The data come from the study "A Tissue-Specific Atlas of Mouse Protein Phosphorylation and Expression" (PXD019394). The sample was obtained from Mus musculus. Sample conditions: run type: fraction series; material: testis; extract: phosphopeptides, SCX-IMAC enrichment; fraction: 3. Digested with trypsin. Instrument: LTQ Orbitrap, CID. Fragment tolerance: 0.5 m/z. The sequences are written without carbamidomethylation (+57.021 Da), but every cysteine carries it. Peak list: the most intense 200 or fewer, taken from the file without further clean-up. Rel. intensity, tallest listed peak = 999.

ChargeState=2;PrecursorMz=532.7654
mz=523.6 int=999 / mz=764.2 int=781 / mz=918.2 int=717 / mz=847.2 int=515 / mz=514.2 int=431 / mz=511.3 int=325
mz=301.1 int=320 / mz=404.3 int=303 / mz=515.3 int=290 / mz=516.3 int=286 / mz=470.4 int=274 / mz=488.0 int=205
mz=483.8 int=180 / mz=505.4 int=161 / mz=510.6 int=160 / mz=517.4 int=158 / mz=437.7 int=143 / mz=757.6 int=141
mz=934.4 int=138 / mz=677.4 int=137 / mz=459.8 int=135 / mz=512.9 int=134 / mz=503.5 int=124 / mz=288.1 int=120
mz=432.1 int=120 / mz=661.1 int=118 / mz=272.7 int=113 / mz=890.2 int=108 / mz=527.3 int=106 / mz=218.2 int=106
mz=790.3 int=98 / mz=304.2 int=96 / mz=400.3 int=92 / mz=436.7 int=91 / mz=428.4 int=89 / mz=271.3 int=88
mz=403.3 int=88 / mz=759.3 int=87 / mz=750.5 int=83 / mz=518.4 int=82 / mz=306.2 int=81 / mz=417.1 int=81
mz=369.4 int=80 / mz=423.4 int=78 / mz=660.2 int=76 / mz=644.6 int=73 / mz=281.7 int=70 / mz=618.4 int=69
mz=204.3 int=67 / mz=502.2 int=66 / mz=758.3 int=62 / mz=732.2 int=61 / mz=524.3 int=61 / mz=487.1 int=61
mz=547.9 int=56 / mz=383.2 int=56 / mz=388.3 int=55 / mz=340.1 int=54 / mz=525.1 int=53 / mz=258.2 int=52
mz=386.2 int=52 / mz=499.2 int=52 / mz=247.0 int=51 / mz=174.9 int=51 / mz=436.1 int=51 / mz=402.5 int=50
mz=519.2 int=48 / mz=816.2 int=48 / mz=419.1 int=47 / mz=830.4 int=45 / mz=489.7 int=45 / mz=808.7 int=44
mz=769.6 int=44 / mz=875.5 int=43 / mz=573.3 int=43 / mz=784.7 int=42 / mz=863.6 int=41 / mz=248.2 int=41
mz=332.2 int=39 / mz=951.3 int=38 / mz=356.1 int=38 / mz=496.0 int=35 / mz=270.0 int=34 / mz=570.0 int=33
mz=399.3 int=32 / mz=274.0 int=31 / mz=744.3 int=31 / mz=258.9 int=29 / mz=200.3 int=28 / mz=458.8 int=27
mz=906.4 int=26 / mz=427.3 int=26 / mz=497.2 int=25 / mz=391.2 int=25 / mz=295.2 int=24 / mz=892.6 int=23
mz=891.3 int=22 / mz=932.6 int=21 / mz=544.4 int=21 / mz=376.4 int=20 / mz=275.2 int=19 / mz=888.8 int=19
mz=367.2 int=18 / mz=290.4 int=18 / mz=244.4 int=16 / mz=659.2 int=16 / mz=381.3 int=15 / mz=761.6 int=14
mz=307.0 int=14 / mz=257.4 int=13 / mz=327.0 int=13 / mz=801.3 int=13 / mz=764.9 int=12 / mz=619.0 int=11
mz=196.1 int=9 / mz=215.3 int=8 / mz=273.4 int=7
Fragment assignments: 218.2 y2+, 404.3 y3+, 677.4 y5+, 764.2 y6+, 432.1 y7++, 934.4 y8+, 301.1 b3+, 661.1 b6+, 847.2 b7+, 918.2 b8+, 386.2 y3-H2O+, 523.6 precursor-H2O++
Interpretation: [Carbamyl]-SAVSCLWAK
How sure: highly likely, 90%
Formula: C46H73N13O14S | Error: +3.9 ppm | Matched intensity: 37% | Cleavages seen: 7 of 8 | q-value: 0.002 | Measured neutral mass: 1063.516 Da